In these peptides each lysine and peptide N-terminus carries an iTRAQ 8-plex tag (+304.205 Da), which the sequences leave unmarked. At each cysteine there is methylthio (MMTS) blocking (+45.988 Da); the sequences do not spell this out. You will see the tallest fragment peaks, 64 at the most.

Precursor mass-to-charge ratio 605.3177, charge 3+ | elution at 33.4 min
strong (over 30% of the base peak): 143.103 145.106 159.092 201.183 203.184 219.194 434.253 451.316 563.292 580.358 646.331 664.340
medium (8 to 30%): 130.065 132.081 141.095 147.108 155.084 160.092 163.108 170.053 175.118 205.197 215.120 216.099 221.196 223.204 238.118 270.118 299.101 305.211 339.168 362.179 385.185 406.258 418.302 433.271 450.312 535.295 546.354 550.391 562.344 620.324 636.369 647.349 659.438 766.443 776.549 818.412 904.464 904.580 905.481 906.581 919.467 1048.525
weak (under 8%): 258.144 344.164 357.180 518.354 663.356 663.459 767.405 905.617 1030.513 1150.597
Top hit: EETPGTEWEK [high, 99%]
Modified residues: only the fixed ones
Formula: C66[13C]14H124N18[15N]2O27
Monoisotopic mass: 1812.9355 Da
Mass error: -2.3 ppm
Matched intensity: 40%
Bonds covered: 8 of 9
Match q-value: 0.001
From protein: Clathrin light chain B (CLTB, P09497)
Residues the ladder does not order: P4-G5
Ion assignments: y1 451.316, y2 580.358, y3 766.443, y7 1150.597, b1 434.253, b2 563.292, b3 664.340, b5 818.412, b6 919.467, b7 1048.525, y2-18 562.344, b3-18 646.331, b7-18 1030.513, a1 406.258, a2 535.295, imm(W) 159.092, intact tag 305.211

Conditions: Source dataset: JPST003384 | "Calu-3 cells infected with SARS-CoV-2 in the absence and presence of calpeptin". Species: Homo sapiens. Peptides were generated by digestion with trypsin. Acquisition instrument: TripleTOF 5600.